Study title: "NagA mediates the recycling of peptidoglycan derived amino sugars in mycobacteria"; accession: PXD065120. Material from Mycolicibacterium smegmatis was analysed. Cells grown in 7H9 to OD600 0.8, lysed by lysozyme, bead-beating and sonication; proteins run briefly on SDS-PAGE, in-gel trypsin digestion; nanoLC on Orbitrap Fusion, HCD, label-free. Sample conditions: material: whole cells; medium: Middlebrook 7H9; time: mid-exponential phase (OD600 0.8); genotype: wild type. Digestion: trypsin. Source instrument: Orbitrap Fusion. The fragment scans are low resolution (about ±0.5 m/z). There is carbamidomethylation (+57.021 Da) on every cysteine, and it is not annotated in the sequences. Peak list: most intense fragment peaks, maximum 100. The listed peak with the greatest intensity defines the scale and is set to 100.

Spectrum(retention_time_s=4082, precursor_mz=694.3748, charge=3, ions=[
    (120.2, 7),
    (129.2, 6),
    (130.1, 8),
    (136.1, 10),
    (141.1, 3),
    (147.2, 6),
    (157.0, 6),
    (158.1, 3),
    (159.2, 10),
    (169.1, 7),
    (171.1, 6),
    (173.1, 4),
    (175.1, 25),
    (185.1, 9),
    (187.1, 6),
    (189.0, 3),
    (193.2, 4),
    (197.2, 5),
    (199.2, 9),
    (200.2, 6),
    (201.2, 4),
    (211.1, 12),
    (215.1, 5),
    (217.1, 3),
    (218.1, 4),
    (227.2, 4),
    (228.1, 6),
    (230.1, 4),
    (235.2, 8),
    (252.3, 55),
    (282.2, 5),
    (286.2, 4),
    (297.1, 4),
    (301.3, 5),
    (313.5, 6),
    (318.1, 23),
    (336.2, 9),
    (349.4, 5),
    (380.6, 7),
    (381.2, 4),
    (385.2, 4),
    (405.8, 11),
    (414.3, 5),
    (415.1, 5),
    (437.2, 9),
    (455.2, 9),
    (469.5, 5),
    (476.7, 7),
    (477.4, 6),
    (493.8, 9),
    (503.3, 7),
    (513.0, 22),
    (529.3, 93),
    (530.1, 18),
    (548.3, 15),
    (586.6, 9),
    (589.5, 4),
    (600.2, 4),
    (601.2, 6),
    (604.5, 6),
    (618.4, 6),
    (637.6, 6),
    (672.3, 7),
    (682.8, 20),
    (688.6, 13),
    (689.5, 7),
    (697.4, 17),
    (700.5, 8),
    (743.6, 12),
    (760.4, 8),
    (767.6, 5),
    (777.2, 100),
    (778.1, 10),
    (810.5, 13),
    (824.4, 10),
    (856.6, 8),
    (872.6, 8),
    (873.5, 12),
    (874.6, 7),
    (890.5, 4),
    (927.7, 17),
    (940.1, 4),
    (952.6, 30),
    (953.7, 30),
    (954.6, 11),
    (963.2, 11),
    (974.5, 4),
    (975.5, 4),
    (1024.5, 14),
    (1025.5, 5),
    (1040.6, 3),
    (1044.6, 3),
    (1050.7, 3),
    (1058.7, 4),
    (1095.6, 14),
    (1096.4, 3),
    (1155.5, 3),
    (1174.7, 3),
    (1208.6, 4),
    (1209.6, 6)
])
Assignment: ARGEDPALVDALLAADTARR
How sure: 99%
Alternatives: none found
Explained intensity: 49%; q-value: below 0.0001; Source protein: Serine--tRNA ligase (serS, A0R638); Protein's organism: Mycolicibacterium smegmatis; Neutral mass: 2080.103 Da; Order taken from the database: A1-R2, G3-E4, P6-A7, T17-R19
Interpreted peaks:
* 175.1 = y1
* 503.3 = y4
* 252.3 = y4^2
* 618.4 = y5
* 760.4 = y7
* 873.5 = y8
* 437.2 = y8^2
* 493.8 = y9^2
* 777.2 = y15^2
* 927.7 = y18^2
* 228.1 = b2
* 414.3 = b4
* 697.4 = b7
* 810.5 = b8
* 405.8 = b8^2
* 455.2 = b9^2
* 1024.5 = b10
* 513.0 = b10^2
* 1095.6 = b11
* 548.3 = b11^2
* 1208.6 = b12
* 856.6 = y8-NH3
* 211.1 = b2-NH3
* 529.3 = y10^2 or b5
* 874.6 = y8 isotope
* 1025.5 = b10 isotope
* 1096.4 = b11 isotope